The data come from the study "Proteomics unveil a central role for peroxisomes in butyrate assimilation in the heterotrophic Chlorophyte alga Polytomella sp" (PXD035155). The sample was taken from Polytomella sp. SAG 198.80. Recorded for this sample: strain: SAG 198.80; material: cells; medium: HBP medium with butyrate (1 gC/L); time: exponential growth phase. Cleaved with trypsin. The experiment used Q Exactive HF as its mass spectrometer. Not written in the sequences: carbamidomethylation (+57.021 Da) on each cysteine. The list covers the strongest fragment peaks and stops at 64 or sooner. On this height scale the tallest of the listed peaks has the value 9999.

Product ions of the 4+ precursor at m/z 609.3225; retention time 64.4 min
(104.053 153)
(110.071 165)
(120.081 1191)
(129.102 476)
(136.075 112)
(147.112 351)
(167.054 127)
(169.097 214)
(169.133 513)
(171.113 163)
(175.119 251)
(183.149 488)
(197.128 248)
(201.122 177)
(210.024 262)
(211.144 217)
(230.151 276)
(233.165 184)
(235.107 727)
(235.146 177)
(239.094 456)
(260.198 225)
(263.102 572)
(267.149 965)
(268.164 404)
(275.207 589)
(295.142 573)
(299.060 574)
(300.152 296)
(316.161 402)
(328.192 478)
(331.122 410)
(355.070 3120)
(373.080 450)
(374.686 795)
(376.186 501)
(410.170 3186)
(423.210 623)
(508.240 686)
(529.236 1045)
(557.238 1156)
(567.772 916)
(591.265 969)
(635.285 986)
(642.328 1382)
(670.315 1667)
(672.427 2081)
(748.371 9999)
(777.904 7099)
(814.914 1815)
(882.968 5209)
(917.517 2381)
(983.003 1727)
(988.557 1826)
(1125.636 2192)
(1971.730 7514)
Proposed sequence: FFDFLPLGSDAVHAALDELTKK, highly likely
Matched intensity: 45%
Cleavages seen: 10 of 21
From protein: MalT-like TPR region domain-containing protein (PPAR00522_LOCUS16851, A0A7S0YML5)
Position in protein: 412-433
Assigned peaks: 147.112 = y1; 275.207 = y2; 917.517 = y8; 988.557 = y9; 1125.636 = y10; 777.904 = y15++; 882.968 = y17++; 295.142 = b2; 410.170 = b3; 557.238 = b4; 670.315 = b5; 129.102 = y1-H2O; 267.149 = a2; 642.328 = a5; 268.164 = internal PLG; 300.152 = internal ALD; 331.122 = internal GSDA; 376.186 = internal DFL; 110.071 = immonium H; 120.081 = immonium F